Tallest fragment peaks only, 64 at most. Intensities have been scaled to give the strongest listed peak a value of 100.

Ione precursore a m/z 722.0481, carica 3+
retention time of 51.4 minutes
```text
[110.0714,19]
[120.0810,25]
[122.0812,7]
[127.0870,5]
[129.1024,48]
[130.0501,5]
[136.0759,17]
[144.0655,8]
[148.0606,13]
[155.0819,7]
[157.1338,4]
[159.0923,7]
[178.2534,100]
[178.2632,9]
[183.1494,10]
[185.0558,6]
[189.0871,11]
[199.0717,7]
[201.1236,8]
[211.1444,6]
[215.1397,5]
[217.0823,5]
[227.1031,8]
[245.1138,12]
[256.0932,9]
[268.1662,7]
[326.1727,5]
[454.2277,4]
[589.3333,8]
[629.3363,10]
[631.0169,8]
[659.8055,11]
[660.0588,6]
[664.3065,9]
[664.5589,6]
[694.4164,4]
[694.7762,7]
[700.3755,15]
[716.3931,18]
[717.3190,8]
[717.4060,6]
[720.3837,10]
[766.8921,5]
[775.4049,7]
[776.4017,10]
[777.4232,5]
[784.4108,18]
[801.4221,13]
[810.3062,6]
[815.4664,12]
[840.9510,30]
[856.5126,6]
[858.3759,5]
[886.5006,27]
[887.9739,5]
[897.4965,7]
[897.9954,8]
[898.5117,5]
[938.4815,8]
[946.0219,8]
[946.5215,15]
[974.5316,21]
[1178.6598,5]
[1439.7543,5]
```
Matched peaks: y1 148.0606, y6 716.3931, y7 815.4664, y8 886.5006, y10 2+ 589.3333, y12 1439.7543, y12 2+ 720.3837, y13 2+ 784.4108, y14 2+ 840.9510, y15 2+ 897.4965, y16 2+ 946.0219, y16 3+ 631.0169, y17 2+ 974.5316, b2 217.0823, y1-H2O 130.0501, y13-H2O 2+ 775.4049, b2-H2O 199.0717, b3-H2O 256.0932, a2 189.0871, int(GPL) 268.1662, imm. F 120.0810, imm. Y 136.0759, y15 2+ M+1 897.9954, y16 2+ M+1 946.5215
Hits:
* DTGPLLQFDYKAVADRLLE (99%)
Chemical formula: C98H154N24O31; Calculated mass: 2163.1212 Da; Error: +0.6 ppm; Explained intensity: 41%; Cleavages seen: 11 of 18; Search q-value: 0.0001; Observed mass: 2163.122 Da

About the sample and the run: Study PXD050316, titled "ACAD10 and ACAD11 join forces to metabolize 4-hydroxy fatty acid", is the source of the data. Organism: Homo sapiens. The study examines how ACAD10 and ACAD11 metabolize 4-hydroxy fatty acids and how ACAD10 is internally cleaved during maturation. This dataset contains proteomic analysis of HA-tagged ACAD10 pulled down from HepG2 cells, used to map the internal cleavage site of ACAD10 by searching with trypsin or GluC (semi-specific) digestion settings. The sample: material: cell lysate affinity pull-down; extract: anti-HA pull-down. The enzyme used for digestion was Glu-C. Instrument and fragmentation method: Orbitrap Fusion Lumos, HCD.